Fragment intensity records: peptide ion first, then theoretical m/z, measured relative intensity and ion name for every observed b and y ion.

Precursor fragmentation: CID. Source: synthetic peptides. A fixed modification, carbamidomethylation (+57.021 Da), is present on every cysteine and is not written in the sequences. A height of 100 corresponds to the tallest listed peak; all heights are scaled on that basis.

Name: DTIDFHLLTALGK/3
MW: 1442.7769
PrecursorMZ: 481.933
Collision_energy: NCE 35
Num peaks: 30
147.113 1 y(1)
194.631 1 y(4)^2+
204.134 1 y(2)
217.082 14 b(2)
245.155 1 y(5)^2+
317.218 1 y(3)
330.166 1 b(3)
358.239 1 y(7)^2+
365.164 1 b(6)^2+
388.255 1 y(4)
421.706 1 b(7)^2+
426.769 1 y(8)^2+
445.193 3 b(4)
478.248 1 b(8)^2+
489.303 6 y(5)
500.303 29 y(9)^2+
528.772 1 b(9)^2+
557.816 100 y(10)^2+
564.290 1 b(10)^2+
592.261 1 b(5)
602.387 3 y(6)
620.832 1 b(11)^2+
649.343 1 b(12)^2+
664.882 1 y(12)^2+
715.471 2 y(7)
729.320 1 b(6)
842.404 1 b(7)
852.530 1 y(8)
999.599 1 y(9)
1056.536 1 b(9)

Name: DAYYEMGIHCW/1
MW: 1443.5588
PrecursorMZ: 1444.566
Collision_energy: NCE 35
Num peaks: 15
502.187 44 y(3)
513.198 1 b(4)
615.271 4 y(4)
642.241 3 b(5)
672.292 22 y(5)
773.281 3 b(6)
803.333 30 y(6)
830.303 22 b(7)
932.375 12 y(7)
943.387 22 b(8)
1080.446 100 b(9)
1095.439 21 y(8)
1240.476 100 b(10)
1258.502 33 y(9)
1329.539 47 y(10)

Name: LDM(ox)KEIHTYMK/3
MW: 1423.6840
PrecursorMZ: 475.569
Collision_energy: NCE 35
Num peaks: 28
147.113 9 y(1)
221.112 1 y(3)^2+
229.118 22 b(2)
271.636 4 y(4)^2+
278.153 5 y(2)
317.149 5 b(5)^2+
340.165 18 y(5)^2+
373.691 7 b(6)^2+
376.154 8 b(3)
396.707 100 y(6)^2+
441.217 12 y(3)
442.221 36 b(7)^2+
461.229 9 y(7)^2+
492.745 4 b(8)^2+
504.249 7 b(4)
525.276 22 y(8)^2+
542.264 35 y(4)
574.276 18 b(9)^2+
598.794 99 y(9)^2+
633.291 36 b(5)
639.797 51 b(10)^2+
656.307 75 y(10)^2+
679.323 8 y(5)
746.375 6 b(6)
792.407 3 y(6)
883.434 1 b(7)
921.450 1 y(7)
1049.545 1 y(8)

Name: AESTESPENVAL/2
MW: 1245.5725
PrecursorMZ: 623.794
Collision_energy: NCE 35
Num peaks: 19
201.087 2 b(2)
203.139 9 y(2)
288.119 2 b(3)
302.207 2 y(3)
389.167 1 b(4)
416.250 5 y(4)
518.209 51 b(5)
545.293 6 y(5)
605.241 87 b(6)
642.346 100 y(6)
702.294 1 b(7)
729.378 73 y(7)
831.337 7 b(8)
858.420 3 y(8)
945.380 5 b(9)
959.468 2 y(9)
1044.448 30 b(10)
1046.500 1 y(10)
1115.485 15 b(11)

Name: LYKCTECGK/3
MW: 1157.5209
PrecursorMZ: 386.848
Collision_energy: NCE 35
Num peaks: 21
147.113 2 y(1)
182.586 1 y(3)^2+
203.128 1 b(3)^2+
204.134 1 y(2)
247.107 1 y(4)^2+
277.155 20 b(2)
283.144 1 b(4)^2+
364.165 2 y(3)
377.647 25 y(6)^2+
398.189 2 b(6)^2+
405.250 4 b(3)
441.694 100 y(7)^2+
478.204 1 b(7)^2+
493.208 3 y(4)
506.715 7 b(8)^2+
523.226 9 y(8)^2+
565.280 1 b(4)
594.255 1 y(5)
754.286 1 y(6)
795.371 1 b(6)
882.381 1 y(7)

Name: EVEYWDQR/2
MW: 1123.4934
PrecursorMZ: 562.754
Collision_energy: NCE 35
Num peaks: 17
175.119 3 y(1)
229.118 5 b(2)
302.646 2 y(4)^2+
303.178 26 y(2)
358.161 7 b(3)
384.177 7 y(5)^2+
418.204 77 y(3)
448.698 17 y(6)^2+
498.233 2 y(7)^2+
521.224 6 b(4)
604.284 100 y(4)
707.304 4 b(5)
767.347 58 y(5)
822.330 9 b(6)
896.390 30 y(6)
950.389 1 b(7)
995.458 1 y(7)

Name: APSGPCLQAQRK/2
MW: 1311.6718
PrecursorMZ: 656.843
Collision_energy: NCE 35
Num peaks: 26
256.129 2 b(3)
303.214 10 y(2)
313.151 4 b(4)
372.230 5 y(6)^2+
410.203 1 b(5)
431.272 9 y(3)
452.245 2 y(7)^2+
500.771 36 y(8)^2+
502.310 32 y(4)
529.282 86 y(9)^2+
570.234 4 b(6)
572.798 85 y(10)^2+
583.790 31 b(11)^2+
621.325 100 y(11)^2+
630.368 38 y(5)
683.318 7 b(7)
743.452 17 y(6)
811.377 9 b(8)
882.414 4 b(9)
903.483 9 y(7)
1000.536 25 y(8)
1010.472 5 b(10)
1057.557 21 y(9)
1144.589 29 y(10)
1166.573 4 b(11)
1241.642 1 y(11)

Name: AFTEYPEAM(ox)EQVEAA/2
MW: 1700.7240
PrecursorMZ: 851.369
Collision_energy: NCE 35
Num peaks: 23
290.135 2 y(3)
320.160 2 b(3)
389.203 2 y(4)
449.203 9 b(4)
517.262 2 y(5)
612.266 48 b(5)
646.304 4 y(6)
709.319 2 b(6)
793.340 13 y(7)
838.362 7 b(7)
864.377 5 y(8)
909.399 13 b(8)
993.419 2 y(9)
1056.434 8 b(9)
1090.472 100 y(10)
1185.477 4 b(10)
1253.535 22 y(11)
1313.535 7 b(11)
1382.578 2 y(12)
1412.604 14 b(12)
1483.626 1 y(13)
1541.646 7 b(13)
1612.684 1 b(14)

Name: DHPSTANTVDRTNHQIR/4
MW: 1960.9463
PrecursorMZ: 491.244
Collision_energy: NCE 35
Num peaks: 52
175.119 1 y(1)
185.112 1 y(4)^3+
219.093 1 b(4)^2+
223.126 1 y(5)^3+
253.093 21 b(2)
277.164 1 y(4)^2+
288.203 1 y(2)
305.135 1 b(6)^2+
308.842 3 y(7)^3+
334.185 1 y(5)^2+
347.185 1 y(8)^3+
350.146 1 b(3)
362.156 1 b(7)^2+
380.207 2 y(9)^3+
384.709 1 y(6)^2+
398.855 1 b(11)^3+
412.680 4 b(8)^2+
413.890 3 y(10)^3+
416.262 3 y(3)
451.904 9 y(11)^3+
462.760 12 y(7)^2+
470.552 4 b(13)^3+
475.583 6 y(12)^3+
509.266 1 y(13)^3+
516.238 2 b(14)^3+
519.728 1 b(10)^2+
520.273 21 y(8)^2+
538.226 3 b(5)
538.276 3 y(14)^3+
553.320 4 y(4)
558.924 7 b(15)^3+
569.807 17 y(9)^2+
570.627 100 y(15)^3+
609.263 4 b(6)
616.314 1 y(16)^3+
620.331 13 y(10)^2+
648.302 1 b(12)^2+
667.363 1 y(5)
677.353 10 y(11)^2+
705.324 3 b(13)^2+
712.871 1 y(12)^2+
723.306 3 b(7)
763.395 3 y(13)^2+
768.411 1 y(6)
773.853 1 b(14)^2+
806.911 2 y(14)^2+
824.353 1 b(8)
923.422 1 b(9)
923.967 1 y(16)^2+
924.512 1 y(7)
1038.449 1 b(10)
1039.539 1 y(8)

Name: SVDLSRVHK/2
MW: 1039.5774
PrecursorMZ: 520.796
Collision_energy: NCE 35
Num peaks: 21
147.113 1 y(1)
187.108 16 b(2)
270.174 1 y(4)^2+
284.172 10 y(2)
302.135 36 b(3)
313.690 1 y(5)^2+
370.232 41 y(6)^2+
379.214 1 b(7)^2+
383.240 5 y(3)
415.219 4 b(4)
427.746 40 y(7)^2+
447.743 50 b(8)^2+
477.280 8 y(8)^2+
539.341 8 y(4)
626.373 38 y(5)
658.352 19 b(6)
739.457 19 y(6)
757.420 46 b(7)
854.484 56 y(7)
894.479 100 b(8)
953.553 1 y(8)

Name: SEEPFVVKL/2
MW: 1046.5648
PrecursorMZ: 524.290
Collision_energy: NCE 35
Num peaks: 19
217.082 50 b(2)
260.197 70 y(2)
303.205 1 y(5)^2+
346.124 32 b(3)
351.731 3 y(6)^2+
359.265 23 y(3)
416.252 7 y(7)^2+
443.177 3 b(4)
458.334 9 y(4)
458.742 9 b(8)^2+
480.774 1 y(8)^2+
590.246 3 b(5)
605.402 3 y(5)
689.314 23 b(6)
702.455 100 y(6)
788.383 93 b(7)
831.497 68 y(7)
916.477 8 b(8)
960.540 1 y(8)

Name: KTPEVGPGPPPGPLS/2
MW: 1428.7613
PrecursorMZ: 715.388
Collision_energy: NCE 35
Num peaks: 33
219.134 1 y(2)
230.150 3 b(2)
316.187 6 y(3)
327.203 1 b(3)
355.198 1 b(7)^2+
373.208 1 y(4)
432.235 1 b(9)^2+
456.245 5 b(4)
470.261 12 y(5)
480.761 1 b(10)^2+
529.287 1 b(11)^2+
555.314 33 b(5)
557.798 2 b(12)^2+
567.314 14 y(6)
606.325 28 b(13)^2+
612.335 11 b(6)
662.867 82 b(14)^2+
664.366 19 y(7)
709.388 1 b(7)
721.388 2 y(8)
766.409 13 b(8)
818.441 18 y(9)
863.462 9 b(9)
875.462 100 y(10)
960.515 12 b(10)
974.531 13 y(11)
1057.568 2 b(11)
1103.573 1 y(12)
1114.589 18 b(12)
1200.626 29 y(13)
1211.642 1 b(13)
1301.674 3 y(14)
1324.726 1 b(14)

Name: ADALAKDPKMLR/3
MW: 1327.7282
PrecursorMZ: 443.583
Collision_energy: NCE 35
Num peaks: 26
175.119 1 y(1)
187.071 1 b(2)
210.125 1 y(3)^2+
258.108 1 b(3)
274.173 1 y(4)^2+
288.203 1 y(2)
322.699 100 y(5)^2+
343.179 1 b(7)^2+
371.193 1 b(4)
380.213 1 y(6)^2+
391.706 1 b(8)^2+
419.243 6 y(3)
444.260 1 y(7)^2+
479.779 1 y(8)^2+
521.273 1 b(10)^2+
536.321 1 y(9)^2+
547.338 2 y(4)
570.325 1 b(6)
571.839 1 y(10)^2+
629.353 1 y(11)^2+
644.391 1 y(5)
685.352 37 b(7)
759.418 1 y(6)
782.404 1 b(8)
887.513 1 y(7)
910.499 1 b(9)